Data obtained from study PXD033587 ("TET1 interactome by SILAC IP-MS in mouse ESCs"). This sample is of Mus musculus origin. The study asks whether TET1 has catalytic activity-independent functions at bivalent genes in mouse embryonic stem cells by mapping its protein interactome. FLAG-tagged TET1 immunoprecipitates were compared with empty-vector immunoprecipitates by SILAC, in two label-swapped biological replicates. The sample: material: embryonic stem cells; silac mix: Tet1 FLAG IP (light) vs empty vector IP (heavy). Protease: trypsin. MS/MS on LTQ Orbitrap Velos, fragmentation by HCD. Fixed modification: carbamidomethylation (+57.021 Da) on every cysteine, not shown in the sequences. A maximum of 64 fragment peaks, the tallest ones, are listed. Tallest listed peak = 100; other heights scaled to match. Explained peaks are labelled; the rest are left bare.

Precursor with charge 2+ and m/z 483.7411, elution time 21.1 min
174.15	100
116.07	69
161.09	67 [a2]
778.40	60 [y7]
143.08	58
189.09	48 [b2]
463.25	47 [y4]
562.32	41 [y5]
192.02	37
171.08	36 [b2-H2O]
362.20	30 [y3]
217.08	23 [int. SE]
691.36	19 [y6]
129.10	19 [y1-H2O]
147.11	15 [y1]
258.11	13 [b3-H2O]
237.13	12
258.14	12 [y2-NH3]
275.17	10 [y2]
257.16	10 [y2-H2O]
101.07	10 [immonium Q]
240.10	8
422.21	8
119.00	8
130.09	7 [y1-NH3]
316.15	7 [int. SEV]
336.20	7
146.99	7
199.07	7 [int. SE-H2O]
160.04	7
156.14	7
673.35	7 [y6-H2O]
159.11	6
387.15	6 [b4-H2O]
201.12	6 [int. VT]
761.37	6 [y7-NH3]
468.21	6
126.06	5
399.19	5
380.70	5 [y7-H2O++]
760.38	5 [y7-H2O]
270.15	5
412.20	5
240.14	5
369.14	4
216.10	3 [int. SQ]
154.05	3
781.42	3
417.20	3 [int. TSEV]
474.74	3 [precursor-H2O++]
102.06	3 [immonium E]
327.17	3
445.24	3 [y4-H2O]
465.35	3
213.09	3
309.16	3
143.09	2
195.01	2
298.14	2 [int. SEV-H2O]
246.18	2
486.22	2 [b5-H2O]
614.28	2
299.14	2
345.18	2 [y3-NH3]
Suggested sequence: STSEVTSQK
Probability correct: 0.99
Calculated monoisotopic mass: 965.4666 Da; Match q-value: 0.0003; From protein: Methylcytosine dioxygenase TET1 (Tet1, Q3URK3); Taxon: Mus musculus; Residues whose order the peaks leave open: S1-T2